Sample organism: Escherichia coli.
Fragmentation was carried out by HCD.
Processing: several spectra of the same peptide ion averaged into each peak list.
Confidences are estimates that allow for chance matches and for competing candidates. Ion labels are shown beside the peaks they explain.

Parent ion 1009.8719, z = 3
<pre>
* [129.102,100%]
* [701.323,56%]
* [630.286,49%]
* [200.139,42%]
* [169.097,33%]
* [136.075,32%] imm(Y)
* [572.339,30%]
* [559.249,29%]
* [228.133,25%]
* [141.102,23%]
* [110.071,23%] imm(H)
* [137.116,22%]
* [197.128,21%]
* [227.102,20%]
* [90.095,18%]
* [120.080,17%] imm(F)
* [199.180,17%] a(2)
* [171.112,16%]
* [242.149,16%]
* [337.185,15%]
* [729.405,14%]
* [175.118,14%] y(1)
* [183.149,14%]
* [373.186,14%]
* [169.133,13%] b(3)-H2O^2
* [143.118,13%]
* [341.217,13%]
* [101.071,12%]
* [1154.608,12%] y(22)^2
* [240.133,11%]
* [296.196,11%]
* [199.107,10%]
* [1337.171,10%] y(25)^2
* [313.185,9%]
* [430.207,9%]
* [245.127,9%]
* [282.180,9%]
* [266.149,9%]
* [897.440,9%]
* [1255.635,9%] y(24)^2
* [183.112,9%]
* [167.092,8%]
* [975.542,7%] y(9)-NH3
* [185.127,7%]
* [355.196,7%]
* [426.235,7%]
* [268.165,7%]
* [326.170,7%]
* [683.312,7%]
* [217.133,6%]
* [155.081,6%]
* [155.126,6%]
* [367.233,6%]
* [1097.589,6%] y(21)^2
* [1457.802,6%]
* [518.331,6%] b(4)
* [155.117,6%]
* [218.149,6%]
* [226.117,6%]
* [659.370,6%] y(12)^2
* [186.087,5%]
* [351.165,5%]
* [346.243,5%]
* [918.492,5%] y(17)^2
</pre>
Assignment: LIKYSDNGSTLSAVNFPEVSLPLHGGRR 90%
Mods: none
Molecular formula: C134H215N39O41
Monoisotopic mass: 3026.5938 Da
Protein match: D-3-phosphoglycerate dehydrogenase (serA, P0A9T0)
Protein positions: 312-339